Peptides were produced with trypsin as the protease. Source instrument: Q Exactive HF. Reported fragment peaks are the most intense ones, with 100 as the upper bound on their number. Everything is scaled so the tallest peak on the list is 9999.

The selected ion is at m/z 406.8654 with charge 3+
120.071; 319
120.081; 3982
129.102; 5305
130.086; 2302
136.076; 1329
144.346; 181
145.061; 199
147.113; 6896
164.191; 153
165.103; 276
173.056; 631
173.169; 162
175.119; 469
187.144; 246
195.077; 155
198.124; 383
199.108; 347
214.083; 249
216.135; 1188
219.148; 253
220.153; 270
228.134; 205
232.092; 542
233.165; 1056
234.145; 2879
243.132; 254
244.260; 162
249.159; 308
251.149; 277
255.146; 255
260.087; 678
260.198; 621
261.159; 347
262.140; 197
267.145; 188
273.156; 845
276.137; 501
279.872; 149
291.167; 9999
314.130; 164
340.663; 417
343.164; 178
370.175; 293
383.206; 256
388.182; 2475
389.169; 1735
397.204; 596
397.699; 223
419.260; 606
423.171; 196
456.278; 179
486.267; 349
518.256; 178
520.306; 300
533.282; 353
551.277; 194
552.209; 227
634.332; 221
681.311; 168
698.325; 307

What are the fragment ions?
[(120.081, "F immonium"), (129.102, "y1-H2O+"), (130.086, "y1-NH3+"), (145.061, "GS internal"), (147.113, "y1+"), (216.135, "y2-H2O+"), (234.145, "y2+"), (273.156, "y3-H2O+"), (276.137, "b4++"), (291.167, "y3+"), (340.663, "b5++"), (423.171, "FQM[Oxidation] internal"), (552.209, "FQM[Oxidation]E internal")]

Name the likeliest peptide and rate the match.
KFQM[Oxidation]EFTGSK
Estimated probability: 0.85
Competing matches: FQM[Oxidation]EFTGSKK, 0.10
The fragments do not clearly separate these candidates.

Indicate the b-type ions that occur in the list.
b4 and b5.

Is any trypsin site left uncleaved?
Yes, 1: after K1.

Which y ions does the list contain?
y1, y2 and y3.

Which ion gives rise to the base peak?
You are looking at y3+ at m/z 291.167, which corresponds to the last 3 residues (GSK), charge 1+.